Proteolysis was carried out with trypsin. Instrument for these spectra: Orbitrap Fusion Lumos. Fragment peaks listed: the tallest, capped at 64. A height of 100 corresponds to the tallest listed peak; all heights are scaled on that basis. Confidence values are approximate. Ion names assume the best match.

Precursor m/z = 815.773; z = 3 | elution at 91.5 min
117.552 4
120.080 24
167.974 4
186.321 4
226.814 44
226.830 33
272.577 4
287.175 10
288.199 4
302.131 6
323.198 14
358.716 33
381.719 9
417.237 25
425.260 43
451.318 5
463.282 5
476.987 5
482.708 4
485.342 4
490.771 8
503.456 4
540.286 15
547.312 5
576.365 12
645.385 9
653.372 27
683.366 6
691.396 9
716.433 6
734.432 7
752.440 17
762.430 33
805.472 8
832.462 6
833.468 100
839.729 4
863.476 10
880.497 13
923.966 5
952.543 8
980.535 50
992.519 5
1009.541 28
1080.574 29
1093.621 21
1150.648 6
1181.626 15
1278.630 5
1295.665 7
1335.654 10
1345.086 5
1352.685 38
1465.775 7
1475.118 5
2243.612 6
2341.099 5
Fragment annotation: 833.468: b6+ | 980.535: b7+ | 425.260: y3+ | 1352.685: y12+ | 762.430: b5+ | 1080.574: y9+ | 1009.541: y8+ | 653.372: y5+ | 120.080: F immonium | 1093.621: b8+ | 752.440: y6+ | 540.286: y4+ | 1181.626: y10+ | 880.497: y7+ | 576.365: b3+ | 1335.654: y12-NH3+ | 863.476: y7-NH3+ | 691.396: b4+ | 805.472: a6+ | 952.543: a7+ | 1295.665: y11+ | 1465.775: y13+ | 734.432: y6-H2O+ | 1150.648: b9+ | 992.519: y8-NH3+ | 463.282: b2+ | 1278.630: y11-NH3+ | 288.199: y2+
Best hit: [+304.2071]-TGIS[+27.9949]AAFLGNTAEQVIDHLR, probability 0.90
Calculated monoisotopic mass: 2444.2984 Da
Residues whose order the peaks leave open: T1-G2, L19-R20